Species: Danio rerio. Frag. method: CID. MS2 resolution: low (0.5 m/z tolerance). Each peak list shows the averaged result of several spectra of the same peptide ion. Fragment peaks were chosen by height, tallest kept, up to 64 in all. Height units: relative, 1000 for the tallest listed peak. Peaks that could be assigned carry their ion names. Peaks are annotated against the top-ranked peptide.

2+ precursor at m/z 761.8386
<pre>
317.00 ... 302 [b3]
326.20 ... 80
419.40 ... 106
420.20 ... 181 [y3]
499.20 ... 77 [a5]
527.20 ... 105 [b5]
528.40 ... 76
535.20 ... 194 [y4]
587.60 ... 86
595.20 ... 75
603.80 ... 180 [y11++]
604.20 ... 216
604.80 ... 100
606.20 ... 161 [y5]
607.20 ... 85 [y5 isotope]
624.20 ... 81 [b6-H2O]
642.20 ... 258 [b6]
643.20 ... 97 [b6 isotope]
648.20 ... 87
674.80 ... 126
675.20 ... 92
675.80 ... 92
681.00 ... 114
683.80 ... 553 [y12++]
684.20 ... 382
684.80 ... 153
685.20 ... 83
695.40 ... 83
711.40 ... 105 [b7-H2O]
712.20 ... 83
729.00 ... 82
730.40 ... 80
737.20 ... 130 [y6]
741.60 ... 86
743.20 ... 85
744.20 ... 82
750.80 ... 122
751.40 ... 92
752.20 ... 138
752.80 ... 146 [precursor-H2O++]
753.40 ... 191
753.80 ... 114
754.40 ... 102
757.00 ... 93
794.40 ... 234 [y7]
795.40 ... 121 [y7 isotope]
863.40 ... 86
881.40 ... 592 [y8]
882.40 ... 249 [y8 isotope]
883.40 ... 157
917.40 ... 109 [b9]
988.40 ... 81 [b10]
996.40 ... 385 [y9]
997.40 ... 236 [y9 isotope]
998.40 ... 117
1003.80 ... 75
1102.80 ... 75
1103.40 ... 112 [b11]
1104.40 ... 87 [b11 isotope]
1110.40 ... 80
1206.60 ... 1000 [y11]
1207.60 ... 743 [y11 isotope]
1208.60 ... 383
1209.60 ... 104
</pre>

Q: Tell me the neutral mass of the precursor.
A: Neutral mass: 1521.663 Da; formula: (m/z − 1.00728) × 2.

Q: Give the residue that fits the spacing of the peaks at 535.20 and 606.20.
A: Gap: 71.00 | Match: alanine (A) | Residue mass: 71.04

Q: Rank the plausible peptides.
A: VGC(cam)PIDSGMADC(cam)LK
How sure: 0.99

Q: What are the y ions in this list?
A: y3, y4, y5, y6, y7, y8, y9, y11 and y12.

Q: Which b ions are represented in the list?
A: b3, b5, b6, b9, b10 and b11.